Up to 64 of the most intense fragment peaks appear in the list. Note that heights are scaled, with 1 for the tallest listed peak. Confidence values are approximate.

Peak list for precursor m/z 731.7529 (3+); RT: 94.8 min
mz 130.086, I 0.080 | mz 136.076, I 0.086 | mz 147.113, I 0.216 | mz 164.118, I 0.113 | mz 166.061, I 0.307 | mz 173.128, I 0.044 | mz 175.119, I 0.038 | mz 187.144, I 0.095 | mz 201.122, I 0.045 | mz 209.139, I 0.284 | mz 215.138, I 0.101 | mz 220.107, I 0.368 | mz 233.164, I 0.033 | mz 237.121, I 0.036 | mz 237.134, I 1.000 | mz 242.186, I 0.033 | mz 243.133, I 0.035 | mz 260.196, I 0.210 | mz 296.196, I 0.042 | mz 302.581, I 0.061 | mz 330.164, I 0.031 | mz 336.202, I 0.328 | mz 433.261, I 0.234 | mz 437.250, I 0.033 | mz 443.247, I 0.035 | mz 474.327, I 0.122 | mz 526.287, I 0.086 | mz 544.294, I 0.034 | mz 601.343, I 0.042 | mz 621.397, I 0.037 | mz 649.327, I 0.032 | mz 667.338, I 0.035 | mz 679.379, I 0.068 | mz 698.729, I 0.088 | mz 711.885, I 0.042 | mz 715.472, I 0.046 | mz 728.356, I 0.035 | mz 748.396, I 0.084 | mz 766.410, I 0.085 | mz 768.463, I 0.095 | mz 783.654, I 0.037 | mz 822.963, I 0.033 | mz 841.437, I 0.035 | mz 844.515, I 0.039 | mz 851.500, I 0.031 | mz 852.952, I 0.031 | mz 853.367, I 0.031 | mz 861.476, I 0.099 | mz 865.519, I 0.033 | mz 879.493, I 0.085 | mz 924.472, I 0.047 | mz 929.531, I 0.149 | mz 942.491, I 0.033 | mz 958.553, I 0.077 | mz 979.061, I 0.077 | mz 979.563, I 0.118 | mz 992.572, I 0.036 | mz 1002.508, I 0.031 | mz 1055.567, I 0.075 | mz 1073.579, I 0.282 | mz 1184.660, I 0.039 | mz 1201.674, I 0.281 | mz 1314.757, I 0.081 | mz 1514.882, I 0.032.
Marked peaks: {"y1": 147.113, "y2": 260.196, "y3^2": 187.144, "y4": 474.327, "y6": 715.472, "y7": 844.515, "y8": 958.553, "y9": 1073.579, "y10": 1201.674, "y10^2": 601.343, "y11": 1314.757, "y13": 1514.882, "y16^2": 929.531, "y17^2": 979.061, "y18^3": 698.729, "b2": 237.134, "b3": 336.202, "b4": 437.250, "b6": 679.379, "b7": 766.410, "b8": 879.493, "b9": 992.572, "y1-NH3": 130.086, "y2-H2O": 242.186, "y9-H2O": 1055.567, "y10-NH3": 1184.660, "b7-H2O": 748.396, "b8-H2O": 861.476, "a2": 209.139, "a8": 851.500, "internal-VT-CO": 173.128, "internal-VT": 201.122, "internal-TL": 215.138, "internal-LE": 243.133, "internal-LES": 330.164, "internal-VTLE": 443.247, "y17^2 isotope": 979.563}
Interpretation: VHVTLESLIKDNELQTIIK (confidence 0.99)
Mods: none
Theoretical neutral mass: 2192.2416 Da
Error: -2.2 ppm
Matched intensity: 69%
Organism: Cajanus cajan

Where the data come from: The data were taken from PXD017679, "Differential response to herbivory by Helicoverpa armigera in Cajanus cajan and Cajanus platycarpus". Species of origin: Cajanus cajan. The sample: material: leaf. Protease for the digest: trypsin. Instrument of acquisition: Q Exactive HF.